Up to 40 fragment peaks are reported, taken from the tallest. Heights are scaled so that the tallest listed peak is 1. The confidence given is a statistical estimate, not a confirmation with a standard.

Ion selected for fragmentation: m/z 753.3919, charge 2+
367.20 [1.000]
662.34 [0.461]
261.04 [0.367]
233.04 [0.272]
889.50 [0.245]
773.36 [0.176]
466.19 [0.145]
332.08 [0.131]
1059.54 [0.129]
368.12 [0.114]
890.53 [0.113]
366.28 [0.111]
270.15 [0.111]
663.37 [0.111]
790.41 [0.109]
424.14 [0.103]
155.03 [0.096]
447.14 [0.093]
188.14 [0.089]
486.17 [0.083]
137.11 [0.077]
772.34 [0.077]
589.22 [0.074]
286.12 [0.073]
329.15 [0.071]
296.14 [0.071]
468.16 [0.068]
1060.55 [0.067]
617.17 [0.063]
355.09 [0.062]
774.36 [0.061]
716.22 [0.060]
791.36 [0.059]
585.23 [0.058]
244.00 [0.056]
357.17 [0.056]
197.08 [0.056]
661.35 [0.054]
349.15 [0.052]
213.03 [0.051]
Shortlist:
1) MEADGLVQPVVPDK(+8), firm
PTMs: a heavy SILAC label on K14
Molecular formula: C59[13C]6H108N14[15N]2O22S
Explained intensity: 83%
Interpreted peaks:
- y1-H2O, 137.11
- y1, 155.03
- a2, 233.04
- b2-NH3, 244.00
- b2, 261.04
- y2, 270.15
- b3, 332.08
- y3-H2O, 349.15
- y3, 367.20
- y3 13C, 368.12
- b4, 447.14
- y4, 466.19
- b5-H2O, 486.17
- a6, 589.22
- b6, 617.17
- y6, 662.34
- y6 13C, 663.37
- b7, 716.22
- y7-H2O, 772.34
- y7-NH3, 773.36
- y7-NH3 13C, 774.36
- y7, 790.41
- y7 13C, 791.36
- y8, 889.50
- y8 13C, 890.53
- y10, 1059.54
- y10 13C, 1060.55

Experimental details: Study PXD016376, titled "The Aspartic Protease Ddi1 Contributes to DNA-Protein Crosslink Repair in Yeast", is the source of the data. The sample under study is from Saccharomyces cerevisiae. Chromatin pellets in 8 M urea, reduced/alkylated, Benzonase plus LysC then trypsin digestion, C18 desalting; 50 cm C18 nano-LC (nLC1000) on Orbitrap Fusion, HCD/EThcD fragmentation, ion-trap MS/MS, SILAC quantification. Peptides were produced with trypsin as the protease. Mass spectrometer Orbitrap Fusion, fragmentation HCD. MS2 resolution: low (0.5 m/z tolerance).